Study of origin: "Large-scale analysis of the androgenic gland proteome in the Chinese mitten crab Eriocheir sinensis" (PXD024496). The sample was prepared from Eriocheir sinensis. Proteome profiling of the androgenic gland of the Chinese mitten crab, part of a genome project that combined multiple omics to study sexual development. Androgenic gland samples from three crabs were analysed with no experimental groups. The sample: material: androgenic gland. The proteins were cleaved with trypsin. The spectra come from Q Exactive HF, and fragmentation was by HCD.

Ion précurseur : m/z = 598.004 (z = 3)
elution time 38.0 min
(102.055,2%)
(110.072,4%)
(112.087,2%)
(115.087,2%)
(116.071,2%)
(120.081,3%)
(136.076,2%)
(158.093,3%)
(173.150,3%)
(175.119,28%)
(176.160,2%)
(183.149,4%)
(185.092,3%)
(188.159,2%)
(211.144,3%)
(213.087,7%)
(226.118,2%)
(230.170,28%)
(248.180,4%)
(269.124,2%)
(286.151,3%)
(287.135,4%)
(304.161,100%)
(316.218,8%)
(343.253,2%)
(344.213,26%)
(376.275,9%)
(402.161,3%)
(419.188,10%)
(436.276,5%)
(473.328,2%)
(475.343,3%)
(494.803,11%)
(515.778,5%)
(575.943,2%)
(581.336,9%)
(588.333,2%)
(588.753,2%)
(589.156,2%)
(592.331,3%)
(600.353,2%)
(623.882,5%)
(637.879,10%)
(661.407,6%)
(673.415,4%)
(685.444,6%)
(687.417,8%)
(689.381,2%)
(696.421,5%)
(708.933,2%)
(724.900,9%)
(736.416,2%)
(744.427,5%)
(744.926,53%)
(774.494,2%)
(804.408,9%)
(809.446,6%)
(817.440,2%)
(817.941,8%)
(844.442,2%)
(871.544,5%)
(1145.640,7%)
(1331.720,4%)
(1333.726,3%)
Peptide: [TMT6plex]-NPFTDK[TMT6plex]LVN[Deamidated]ER (99%)
Mods: a TMT 6/10/11-plex tag on the N-terminus, a TMT 6/10/11-plex tag on K6 and deamidation on N9 | Protein match: Sodium/potassium-transporting ATPase subunit alpha (R4VGQ9) | Location: 852-862
Matched peaks:
mz,ion
304.161,y2
744.926,b9++
175.119,y1
230.170,cleaved tag
344.213,b1
494.803,y6++
637.879,b7++
419.188,y3
724.900,y10++
581.336,b6++
804.408,b5
316.218,a1
687.417,b8++
685.444,internal-DK[TMT6plex]LV
809.446,b10++
287.135,y2-NH3
286.151,y2-H2O
1333.726,y9-H2O
592.331,precursor-NH3+++
120.081,imm(F)
402.161,y3-NH3
158.093,y1-NH3
112.087,imm(R-NH3)
102.055,imm(E)
736.416,b9-NH3++
588.333,b3
689.381,b4